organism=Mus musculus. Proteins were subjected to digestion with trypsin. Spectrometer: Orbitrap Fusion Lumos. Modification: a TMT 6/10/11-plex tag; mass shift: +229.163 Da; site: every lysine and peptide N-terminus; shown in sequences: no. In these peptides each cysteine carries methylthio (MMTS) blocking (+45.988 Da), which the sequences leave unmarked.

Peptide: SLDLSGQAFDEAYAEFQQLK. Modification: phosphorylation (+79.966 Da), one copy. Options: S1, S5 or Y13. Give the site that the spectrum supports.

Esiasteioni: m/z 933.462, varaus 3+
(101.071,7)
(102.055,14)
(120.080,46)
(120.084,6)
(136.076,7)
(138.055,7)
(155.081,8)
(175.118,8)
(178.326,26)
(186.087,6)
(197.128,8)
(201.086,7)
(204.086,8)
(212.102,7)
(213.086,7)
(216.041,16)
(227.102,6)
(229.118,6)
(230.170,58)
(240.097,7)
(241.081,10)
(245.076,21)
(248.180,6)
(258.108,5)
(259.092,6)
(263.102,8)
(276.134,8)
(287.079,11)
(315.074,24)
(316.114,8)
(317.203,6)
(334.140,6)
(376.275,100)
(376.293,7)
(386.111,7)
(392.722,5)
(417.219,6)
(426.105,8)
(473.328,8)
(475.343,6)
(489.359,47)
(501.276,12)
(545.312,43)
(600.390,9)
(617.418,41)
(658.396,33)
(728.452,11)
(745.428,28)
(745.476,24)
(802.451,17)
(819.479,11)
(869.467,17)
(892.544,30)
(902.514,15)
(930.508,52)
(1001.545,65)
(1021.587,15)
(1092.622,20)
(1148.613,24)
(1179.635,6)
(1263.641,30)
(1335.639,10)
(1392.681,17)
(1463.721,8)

Y13, not S5, is consistent with b7 at 930.508, b8 at 1001.545 and b10 at 1263.641. Localization to Y13 is in line with b3 at 545.312, b7 at 930.508 and b8 at 1001.545; localization to S1 is not. The modification is assigned to Y13: SLDLSGQAFDEAY[Phospho]AEFQQLK.

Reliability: 99%
Fragment assignments: {"imm(Q)": 101.071, "imm(E)": 102.055, "imm(F)": 120.080, "imm(Y)": 136.076, "int(GQ)": 186.087, "int(EA)": 201.086, "imm(Y(ph))": 216.041, "int(LD)": 229.118, "whole tag": 230.170, "int(DE)": 245.076, "int(FD)": 263.102, "int(FQ)": 276.134, "int(AY[Phospho]-CO)": 287.079, "int(AY[Phospho])": 315.074, "int(DEA)": 316.114, "b1": 317.203, "int(AFD)": 334.140, "y1": 376.275, "int(AY[Phospho]A)": 386.111, "y2": 489.359, "b3": 545.312, "y3-NH3": 600.390, "y3": 617.418, "b4": 658.396, "y4-NH3": 728.452, "b5": 745.428, "y4": 745.476, "b6": 802.451, "y5": 892.544, "a7": 902.514, "b7": 930.508, "b8": 1001.545, "y6": 1021.587, "y7": 1092.622, "b9": 1148.613, "b10": 1263.641, "b11": 1392.681, "b12": 1463.721}